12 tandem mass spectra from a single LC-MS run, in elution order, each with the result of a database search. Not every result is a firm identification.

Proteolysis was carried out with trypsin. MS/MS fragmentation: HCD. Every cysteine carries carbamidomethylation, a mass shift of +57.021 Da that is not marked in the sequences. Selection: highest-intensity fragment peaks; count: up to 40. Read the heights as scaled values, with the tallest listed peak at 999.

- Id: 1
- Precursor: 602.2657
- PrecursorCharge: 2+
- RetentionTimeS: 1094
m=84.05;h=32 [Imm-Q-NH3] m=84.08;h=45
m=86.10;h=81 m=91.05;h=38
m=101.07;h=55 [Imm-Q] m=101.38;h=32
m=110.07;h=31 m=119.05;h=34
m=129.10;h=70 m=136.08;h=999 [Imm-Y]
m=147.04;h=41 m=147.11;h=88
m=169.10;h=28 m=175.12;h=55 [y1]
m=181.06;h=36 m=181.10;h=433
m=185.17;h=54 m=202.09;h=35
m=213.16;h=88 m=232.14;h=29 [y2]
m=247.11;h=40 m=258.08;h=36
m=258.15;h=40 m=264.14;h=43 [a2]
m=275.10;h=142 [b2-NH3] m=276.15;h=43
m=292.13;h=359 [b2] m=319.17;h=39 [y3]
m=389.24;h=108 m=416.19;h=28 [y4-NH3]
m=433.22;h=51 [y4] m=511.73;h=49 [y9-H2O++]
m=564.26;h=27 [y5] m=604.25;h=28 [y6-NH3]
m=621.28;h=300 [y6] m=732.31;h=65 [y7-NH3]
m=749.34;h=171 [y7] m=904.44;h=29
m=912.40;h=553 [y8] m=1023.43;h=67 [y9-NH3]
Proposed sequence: YQYQGMNSGR
Probability: 99%
Calculated mass: 1202.5139 Da; Residues the ladder does not order: Y1-Q2

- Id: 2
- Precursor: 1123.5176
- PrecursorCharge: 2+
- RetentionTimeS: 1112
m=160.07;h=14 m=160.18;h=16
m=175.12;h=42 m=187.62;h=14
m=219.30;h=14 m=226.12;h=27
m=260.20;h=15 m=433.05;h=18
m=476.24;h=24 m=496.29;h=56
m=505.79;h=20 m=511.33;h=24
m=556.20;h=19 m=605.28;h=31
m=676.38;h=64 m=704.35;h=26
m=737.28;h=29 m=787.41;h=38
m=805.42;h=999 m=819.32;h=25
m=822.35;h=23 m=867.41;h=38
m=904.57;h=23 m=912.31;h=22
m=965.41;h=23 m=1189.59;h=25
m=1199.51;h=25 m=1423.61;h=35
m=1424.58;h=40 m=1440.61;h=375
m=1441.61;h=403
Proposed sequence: unidentified

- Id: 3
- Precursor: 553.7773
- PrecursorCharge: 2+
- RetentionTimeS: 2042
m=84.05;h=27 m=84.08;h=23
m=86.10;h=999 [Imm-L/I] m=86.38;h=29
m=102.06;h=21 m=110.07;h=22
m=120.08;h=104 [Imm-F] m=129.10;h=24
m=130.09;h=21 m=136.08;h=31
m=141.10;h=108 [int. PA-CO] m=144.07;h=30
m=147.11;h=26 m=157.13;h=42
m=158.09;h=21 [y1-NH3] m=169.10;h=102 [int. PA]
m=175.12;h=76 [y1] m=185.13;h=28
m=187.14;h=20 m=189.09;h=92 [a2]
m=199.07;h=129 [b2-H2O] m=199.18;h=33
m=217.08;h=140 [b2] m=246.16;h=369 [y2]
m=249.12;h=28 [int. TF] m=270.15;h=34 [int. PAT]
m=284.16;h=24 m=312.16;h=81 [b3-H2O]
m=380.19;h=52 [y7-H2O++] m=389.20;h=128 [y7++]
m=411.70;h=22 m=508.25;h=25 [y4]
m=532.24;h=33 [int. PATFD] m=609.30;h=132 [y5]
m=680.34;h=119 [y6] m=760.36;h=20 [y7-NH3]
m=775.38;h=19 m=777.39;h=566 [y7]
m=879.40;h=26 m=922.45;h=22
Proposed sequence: DTIPATFDAR
Probability: 99%
Calculated mass: 1105.5404 Da; Residues the ladder does not order: D1-T2, F7-D8

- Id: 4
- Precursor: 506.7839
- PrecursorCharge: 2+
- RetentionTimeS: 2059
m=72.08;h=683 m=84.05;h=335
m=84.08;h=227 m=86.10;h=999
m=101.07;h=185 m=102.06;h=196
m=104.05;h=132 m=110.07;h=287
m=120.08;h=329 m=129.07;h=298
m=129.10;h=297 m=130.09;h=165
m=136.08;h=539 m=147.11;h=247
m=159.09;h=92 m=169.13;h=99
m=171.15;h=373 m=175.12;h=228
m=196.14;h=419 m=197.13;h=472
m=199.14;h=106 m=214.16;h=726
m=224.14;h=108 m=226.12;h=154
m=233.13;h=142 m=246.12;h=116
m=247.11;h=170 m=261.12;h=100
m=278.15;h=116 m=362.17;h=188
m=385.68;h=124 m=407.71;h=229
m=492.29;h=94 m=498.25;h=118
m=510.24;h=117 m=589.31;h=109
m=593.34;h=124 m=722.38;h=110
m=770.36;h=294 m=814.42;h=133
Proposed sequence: no confident match

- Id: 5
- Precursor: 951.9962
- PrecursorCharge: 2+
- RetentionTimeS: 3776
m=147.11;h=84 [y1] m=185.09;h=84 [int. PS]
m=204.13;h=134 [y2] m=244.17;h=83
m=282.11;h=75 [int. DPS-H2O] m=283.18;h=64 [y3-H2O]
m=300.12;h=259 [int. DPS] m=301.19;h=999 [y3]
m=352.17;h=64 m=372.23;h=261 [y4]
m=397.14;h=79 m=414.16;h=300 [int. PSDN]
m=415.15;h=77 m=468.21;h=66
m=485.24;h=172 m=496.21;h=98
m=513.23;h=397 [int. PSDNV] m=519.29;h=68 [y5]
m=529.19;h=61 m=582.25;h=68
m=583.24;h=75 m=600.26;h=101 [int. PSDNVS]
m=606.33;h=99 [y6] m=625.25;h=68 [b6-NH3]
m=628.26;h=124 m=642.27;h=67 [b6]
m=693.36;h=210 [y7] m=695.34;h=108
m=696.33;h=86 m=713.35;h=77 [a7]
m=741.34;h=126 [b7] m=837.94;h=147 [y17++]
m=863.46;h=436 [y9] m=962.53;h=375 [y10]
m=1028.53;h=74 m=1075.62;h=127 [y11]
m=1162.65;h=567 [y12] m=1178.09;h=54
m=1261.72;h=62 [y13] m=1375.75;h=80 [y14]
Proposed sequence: IDPSDNVSIVGLSSFAPGK
Probability: 99%
Calculated mass: 1901.9735 Da; Residues the ladder does not order: I1-D2, P3-D5, G11-L12

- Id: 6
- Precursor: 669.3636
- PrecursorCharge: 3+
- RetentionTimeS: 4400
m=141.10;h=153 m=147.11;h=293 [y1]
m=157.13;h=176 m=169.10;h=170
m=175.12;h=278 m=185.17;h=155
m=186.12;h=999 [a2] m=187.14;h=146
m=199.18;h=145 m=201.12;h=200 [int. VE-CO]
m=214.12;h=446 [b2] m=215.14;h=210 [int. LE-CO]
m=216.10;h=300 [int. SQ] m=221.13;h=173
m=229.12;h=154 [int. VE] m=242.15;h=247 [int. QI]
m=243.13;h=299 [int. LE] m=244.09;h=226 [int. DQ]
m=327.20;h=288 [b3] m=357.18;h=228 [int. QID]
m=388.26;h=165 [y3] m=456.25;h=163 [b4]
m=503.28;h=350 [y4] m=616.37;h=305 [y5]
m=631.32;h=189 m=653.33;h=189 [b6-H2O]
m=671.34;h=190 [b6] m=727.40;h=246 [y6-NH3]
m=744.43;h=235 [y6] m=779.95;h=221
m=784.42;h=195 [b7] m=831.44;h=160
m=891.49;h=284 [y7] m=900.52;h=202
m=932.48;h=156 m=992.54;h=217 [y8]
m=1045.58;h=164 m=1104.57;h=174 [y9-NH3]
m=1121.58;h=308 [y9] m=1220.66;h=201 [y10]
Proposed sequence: NVLESQIVETFQIDQLK with an M+2 precursor
Probability: 99%
Calculated mass: 2003.0575 Da; Residues the ladder does not order: N1-V2, S5-Q6, Q15-L16

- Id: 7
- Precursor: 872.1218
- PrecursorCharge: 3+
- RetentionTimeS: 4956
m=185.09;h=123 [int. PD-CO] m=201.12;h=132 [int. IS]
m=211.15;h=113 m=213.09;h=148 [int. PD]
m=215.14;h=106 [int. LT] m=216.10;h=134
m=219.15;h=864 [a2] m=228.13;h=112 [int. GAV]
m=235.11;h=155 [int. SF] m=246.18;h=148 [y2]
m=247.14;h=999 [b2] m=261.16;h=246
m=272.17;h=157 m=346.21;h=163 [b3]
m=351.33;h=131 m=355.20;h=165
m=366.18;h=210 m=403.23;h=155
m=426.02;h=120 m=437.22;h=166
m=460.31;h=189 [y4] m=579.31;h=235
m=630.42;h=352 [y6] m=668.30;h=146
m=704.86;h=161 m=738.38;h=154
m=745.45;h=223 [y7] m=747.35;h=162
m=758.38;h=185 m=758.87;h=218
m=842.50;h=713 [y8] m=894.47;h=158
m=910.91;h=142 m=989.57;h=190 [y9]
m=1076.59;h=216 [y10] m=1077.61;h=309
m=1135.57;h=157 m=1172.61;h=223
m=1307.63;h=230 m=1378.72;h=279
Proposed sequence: VFVYFTDHGAVGMISFPDGILTVK with an M+1 precursor
Probability: 90%
Calculated mass: 2612.3349 Da; Residues the ladder does not order: V1-F2, Y4-I14, G19-I20, L21-T22, V23-K24

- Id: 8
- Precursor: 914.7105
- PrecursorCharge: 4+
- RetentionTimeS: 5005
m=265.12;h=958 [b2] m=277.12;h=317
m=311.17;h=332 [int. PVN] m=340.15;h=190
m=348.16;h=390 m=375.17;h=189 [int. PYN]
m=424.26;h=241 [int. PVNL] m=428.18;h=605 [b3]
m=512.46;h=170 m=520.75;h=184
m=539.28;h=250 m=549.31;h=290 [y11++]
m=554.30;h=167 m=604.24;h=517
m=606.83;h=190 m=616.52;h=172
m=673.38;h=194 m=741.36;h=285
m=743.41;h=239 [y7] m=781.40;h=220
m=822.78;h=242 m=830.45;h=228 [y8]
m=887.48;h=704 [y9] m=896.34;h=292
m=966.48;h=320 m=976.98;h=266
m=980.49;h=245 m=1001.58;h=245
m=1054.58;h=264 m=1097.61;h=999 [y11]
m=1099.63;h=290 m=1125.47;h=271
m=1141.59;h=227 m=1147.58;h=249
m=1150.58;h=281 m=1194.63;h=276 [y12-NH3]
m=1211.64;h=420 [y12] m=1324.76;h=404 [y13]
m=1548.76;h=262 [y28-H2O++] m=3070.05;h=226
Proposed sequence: TYYLPYNN[+0.9840]DYEIDPVNLEILNPIGSGHFGVVK with an M+1 precursor
Probability: 25%
Could also be: TYYLPYN[+0.9840]NDYEIDPVNLEILNPIGSGHFGVVK with an M+1 precursor 25%; TYYLPYNNDYEIDPVN[+0.9840]LEILNPIGSGHFGVVK with an M+1 precursor 20%; TYYLPYNNDYEIDPVNLEILNPIGSGHFGVVK with an M+2 precursor 20%
Deamidation and a 13C precursor both add about 1 Da.

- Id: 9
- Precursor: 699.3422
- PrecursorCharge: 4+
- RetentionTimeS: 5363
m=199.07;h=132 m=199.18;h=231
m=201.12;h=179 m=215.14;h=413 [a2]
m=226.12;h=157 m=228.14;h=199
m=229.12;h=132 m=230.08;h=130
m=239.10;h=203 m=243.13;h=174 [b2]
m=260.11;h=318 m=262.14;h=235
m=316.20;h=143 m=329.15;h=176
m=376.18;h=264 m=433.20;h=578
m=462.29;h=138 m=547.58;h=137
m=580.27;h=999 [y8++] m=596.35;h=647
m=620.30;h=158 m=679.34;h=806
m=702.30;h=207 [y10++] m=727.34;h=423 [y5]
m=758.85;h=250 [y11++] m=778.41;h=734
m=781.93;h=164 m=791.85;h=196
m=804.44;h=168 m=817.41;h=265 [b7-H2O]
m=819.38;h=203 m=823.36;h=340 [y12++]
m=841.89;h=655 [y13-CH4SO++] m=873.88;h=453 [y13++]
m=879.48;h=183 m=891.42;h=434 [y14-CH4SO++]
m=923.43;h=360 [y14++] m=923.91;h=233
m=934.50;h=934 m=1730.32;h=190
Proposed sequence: IENTLTYIVTELDEM[+15.9949]EREEFFR with an M+1 precursor
Probability: 90%
Calculated mass: 2792.3215 Da; Residues the ladder does not order: I1-E2, N3-I8, D13-E14, M15-R17, E18-R22

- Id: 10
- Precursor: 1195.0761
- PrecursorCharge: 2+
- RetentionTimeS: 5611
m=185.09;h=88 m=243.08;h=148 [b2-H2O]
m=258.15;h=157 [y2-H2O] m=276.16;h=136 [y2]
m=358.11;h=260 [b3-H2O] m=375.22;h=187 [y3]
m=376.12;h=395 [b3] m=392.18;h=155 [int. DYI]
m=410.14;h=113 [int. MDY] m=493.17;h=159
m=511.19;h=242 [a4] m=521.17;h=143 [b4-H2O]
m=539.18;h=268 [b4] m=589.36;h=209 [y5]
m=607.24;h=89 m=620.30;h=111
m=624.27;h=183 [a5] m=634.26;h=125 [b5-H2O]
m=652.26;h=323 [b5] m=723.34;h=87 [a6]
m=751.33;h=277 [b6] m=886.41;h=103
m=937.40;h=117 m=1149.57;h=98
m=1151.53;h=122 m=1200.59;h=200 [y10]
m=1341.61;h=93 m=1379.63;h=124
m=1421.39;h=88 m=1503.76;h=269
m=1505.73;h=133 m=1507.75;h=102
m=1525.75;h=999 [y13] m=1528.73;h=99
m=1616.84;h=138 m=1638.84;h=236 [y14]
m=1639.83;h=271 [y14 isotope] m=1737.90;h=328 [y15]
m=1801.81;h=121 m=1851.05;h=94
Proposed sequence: EMDYIVLPIDMETIDTLVEK plus a sodium ion in place of a proton (+21.982 Da), site not determined
Probability: 40%

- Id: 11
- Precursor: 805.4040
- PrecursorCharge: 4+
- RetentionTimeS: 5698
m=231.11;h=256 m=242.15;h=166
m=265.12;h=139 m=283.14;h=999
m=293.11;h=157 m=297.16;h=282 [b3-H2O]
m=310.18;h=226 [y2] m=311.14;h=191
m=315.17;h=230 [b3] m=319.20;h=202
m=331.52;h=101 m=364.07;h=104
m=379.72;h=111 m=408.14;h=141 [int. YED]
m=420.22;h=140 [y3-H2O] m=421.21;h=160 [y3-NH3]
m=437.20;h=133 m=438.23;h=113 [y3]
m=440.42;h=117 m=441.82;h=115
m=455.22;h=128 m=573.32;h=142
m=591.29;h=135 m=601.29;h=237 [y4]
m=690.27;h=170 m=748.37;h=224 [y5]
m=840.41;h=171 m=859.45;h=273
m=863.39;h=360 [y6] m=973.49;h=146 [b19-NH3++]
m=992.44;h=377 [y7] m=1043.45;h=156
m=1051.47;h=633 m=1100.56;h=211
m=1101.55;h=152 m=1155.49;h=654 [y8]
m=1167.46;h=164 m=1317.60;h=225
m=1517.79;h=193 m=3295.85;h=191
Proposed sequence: VSQIQAEIIAHGPVEAAFTVYEDFYQYK with an M+2 precursor
Probability: 75%
Could also be: VSQIQ[+0.9840]AEIIAHGPVEAAFTVYEDFYQYK with an M+1 precursor 10%
Deamidation and a 13C precursor both add about 1 Da.

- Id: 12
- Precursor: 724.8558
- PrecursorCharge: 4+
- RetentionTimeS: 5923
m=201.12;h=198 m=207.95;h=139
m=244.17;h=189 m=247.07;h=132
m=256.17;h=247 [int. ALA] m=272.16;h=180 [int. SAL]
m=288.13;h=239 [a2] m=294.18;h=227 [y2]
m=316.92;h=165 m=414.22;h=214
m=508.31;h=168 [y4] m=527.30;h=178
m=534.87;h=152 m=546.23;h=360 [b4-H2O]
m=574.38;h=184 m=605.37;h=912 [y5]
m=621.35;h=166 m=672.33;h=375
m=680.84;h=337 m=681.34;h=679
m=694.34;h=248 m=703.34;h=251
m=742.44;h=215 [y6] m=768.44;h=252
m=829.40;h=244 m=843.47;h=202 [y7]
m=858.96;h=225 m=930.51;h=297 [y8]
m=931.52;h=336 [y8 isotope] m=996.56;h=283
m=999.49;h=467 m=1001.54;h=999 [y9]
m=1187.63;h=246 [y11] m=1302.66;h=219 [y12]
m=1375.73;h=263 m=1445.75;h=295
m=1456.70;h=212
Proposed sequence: EWFTMDALWSALAADSVASTHPLTFK with an M+1 precursor
Probability: 90%
Calculated mass: 2894.3949 Da; Residues the ladder does not order: E1-A14, S16-V17, L23-T24, F25-K26